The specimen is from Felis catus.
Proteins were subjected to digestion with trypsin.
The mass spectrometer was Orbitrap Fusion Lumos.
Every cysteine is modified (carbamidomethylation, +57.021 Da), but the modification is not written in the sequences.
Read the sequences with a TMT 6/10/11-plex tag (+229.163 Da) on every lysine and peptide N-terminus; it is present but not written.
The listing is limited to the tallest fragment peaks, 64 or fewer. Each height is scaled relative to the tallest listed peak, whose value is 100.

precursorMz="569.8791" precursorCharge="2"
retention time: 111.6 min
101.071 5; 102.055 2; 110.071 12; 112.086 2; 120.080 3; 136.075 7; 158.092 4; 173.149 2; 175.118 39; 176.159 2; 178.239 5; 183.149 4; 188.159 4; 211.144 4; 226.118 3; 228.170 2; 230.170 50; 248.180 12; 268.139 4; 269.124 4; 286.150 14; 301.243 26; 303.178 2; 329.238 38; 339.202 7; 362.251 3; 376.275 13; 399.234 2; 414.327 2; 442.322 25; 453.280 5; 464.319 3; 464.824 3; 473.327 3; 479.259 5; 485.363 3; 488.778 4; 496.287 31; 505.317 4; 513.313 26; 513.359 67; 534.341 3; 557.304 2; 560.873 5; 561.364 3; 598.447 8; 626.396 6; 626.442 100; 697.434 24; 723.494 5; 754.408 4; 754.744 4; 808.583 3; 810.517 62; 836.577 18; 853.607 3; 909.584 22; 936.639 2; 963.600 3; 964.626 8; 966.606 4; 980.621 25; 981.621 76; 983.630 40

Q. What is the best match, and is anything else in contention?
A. VLAIPLQR [high, 99%]

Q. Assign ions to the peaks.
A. 101.071 imm Q; 112.086 imm R-NH3; 158.092 y1-NH3; 175.118 y1; 183.149 IP-CO internal; 211.144 IP internal; 230.170 whole tag; 286.150 y2-NH3; 301.243 a1; 303.178 y2; 329.238 b1; 339.202 PLQ internal; 399.234 y3-NH3; 414.327 a2; 442.322 b2; 485.363 a3; 496.287 y4-NH3; 513.313 y4; 513.359 b3; 560.873 p-H2O++; 561.364 p-NH3++; 598.447 a4; 626.396 y5; 626.442 b4; 697.434 y6; 723.494 b5; 808.583 a6; 810.517 y7; 836.577 b6